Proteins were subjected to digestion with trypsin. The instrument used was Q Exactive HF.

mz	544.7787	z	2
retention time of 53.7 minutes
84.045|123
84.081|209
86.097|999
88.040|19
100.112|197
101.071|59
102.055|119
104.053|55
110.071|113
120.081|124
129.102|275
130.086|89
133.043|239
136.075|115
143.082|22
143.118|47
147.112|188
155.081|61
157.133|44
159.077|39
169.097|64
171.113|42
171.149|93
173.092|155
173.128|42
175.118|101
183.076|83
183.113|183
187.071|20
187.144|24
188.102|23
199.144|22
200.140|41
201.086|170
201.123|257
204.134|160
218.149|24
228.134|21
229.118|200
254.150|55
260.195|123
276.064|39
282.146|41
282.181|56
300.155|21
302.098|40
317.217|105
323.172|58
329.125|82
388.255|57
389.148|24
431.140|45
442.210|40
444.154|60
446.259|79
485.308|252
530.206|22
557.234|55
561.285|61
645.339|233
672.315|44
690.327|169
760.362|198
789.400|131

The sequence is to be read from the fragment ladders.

For the precursor at m/z 544.7787 in charge state 2+, the neutral mass is 1087.543 Da.

y ions read from the C-terminal end; the starting point is water plus a proton (19.018):
y1 147.112: +128.094 = K
y2 260.195: +113.083 = L/I
y? 446.259: +186.064 = maybe W, or A + D, or E + G; order not shown
y? 561.285: +115.026 = D
y? 690.327: +129.042 = E
y? 789.400: +99.073 = V
Gap between the last y ion and the whole peptide (MH+): 299.15 = maybe L/I + W; order not shown

Series: b; read from: N-terminus; start: a proton (1.007):
b2 201.086: +200.079 = maybe A + E; order not shown
b3 300.155: +99.069 = V

Reading, N- to C-terminus: (200.079 Da)VVED(186.064 Da)LK (unresolved stretches are given as masses). Read L as L or I.

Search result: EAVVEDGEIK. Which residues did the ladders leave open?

- EA: calculated 200.080, observed 200.079
- GE: calculated 186.064, observed 186.064
Calculated mass 1087.540 Da; observed 1087.543 Da.

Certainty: 99%
What each peak is: 84.05 = Imm-E-H2O | 84.08 = Imm-K-NH3 | 86.10 = Imm-L/I | 88.04 = Imm-D | 102.06 = a1 | 129.10 = y1-H2O | 130.09 = y1-NH3 | 147.11 = y1 | 173.09 = a2 | 183.08 = b2-H2O | 201.09 = b2 | 260.20 = y2 | 282.15 = b3-H2O | 300.16 = b3 | 302.10 = int EDG | 431.14 = int EDGE | 446.26 = y4 | 561.29 = y5 | 672.32 = y6-H2O | 690.33 = y6 | 789.40 = y7